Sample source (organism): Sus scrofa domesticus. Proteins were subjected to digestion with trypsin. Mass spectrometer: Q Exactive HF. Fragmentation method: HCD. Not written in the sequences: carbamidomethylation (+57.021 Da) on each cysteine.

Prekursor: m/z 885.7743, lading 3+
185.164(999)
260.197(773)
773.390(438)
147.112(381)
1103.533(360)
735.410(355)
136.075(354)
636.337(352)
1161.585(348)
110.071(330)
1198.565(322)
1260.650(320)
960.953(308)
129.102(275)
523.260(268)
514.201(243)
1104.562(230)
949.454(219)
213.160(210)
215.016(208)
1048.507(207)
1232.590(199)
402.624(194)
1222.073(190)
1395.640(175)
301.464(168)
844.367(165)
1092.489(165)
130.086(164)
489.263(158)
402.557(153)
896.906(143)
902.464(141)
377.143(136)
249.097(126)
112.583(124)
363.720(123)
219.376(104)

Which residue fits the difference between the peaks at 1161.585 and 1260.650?
The match is valine (V): gap 99.065, residue mass 99.068.

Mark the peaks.
110.071 (immonium H); 129.102 (y(1)-H2O); 130.086 (y(1)-NH3); 136.075 (immonium Y); 147.112 (y(1)); 185.164 (a(2)); 213.160 (b(2)); 260.197 (y(2)); 377.143 (int(FND)); 489.263 (y(4)); 514.201 (int(HFND)); 636.337 (y(5)); 735.410 (b(7)); 773.390 (y(6)); 960.953 (y(18)^2+); 1103.533 (y(9)); 1104.562 (b(12)); 1161.585 (b(13)); 1198.565 (b(23)^2+); 1222.073 (y(23)^2+); 1232.590 (y(10)); 1260.650 (b(14)); 1395.640 (y(11))

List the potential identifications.
LVSGIQHPGSAGGVYETTQHFNDIK (0.99)

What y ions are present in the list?
y1, y2, y4, y5, y6, y9, y10, y11, y18 and y23.

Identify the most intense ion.
m/z 185.164 is a(2): the first 2 residues (LV), charge 1+, minus CO.